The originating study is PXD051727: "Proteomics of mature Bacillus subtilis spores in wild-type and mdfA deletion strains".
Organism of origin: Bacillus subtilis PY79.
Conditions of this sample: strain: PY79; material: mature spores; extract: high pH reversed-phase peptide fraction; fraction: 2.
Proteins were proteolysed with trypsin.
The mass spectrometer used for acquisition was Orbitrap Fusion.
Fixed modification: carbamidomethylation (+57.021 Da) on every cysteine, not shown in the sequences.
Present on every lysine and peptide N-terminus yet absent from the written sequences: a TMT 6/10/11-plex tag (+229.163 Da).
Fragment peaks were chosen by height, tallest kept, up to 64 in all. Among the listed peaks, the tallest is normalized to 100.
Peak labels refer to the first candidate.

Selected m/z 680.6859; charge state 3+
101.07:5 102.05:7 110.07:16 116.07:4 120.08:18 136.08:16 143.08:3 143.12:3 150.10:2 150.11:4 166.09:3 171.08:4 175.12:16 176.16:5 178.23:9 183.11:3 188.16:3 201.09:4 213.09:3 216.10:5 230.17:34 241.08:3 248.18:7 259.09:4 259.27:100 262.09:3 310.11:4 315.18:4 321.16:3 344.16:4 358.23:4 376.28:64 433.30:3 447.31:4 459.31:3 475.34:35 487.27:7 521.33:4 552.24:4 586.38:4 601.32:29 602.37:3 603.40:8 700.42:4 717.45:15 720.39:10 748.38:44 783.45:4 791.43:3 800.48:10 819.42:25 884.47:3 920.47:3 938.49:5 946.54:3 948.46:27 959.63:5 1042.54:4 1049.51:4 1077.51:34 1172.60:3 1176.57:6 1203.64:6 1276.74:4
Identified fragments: 376.28: y1 +K | 475.34: y2 +V | 603.40: y3 +Q | 717.45: y4 +N | 358.23: b1 +Q | 487.27: b2 +E | 601.32: b3 +N | 748.38: b4 +F | 819.42: b5 +A | 948.46: b6 +E | 1077.51: b7 +E | 1176.57: b8 +V | 586.38: y3-NH3 | 700.42: y4-NH3 | 800.48: y5-CH4SO | 720.39: a4 | 791.43: a5 | 920.47: a6 | 1049.51: a7 | 201.09: int AE | 241.08: int EE-H2O | 259.09: int EE | 262.09: int M[Oxidation]N | 101.07: immonium Q | 102.05: immonium E | 120.08: immonium F | 230.17: intact tag
Peptide call: QENFAEEVM[Oxidation]NQVK
Estimated confidence: very high, 99%
Alternatives: none
Formula: C82[13C]8H144N20[15N]2O29S | Monoisotopic mass: 2039.0399 Da | Precursor error: -2.0 ppm | Intensity explained: 60% | From protein: Elongation factor Ts (tsf, P80700) | Residues: 280-292 | Species: Bacillus subtilis | Precursor neutral mass: 2039.036 Da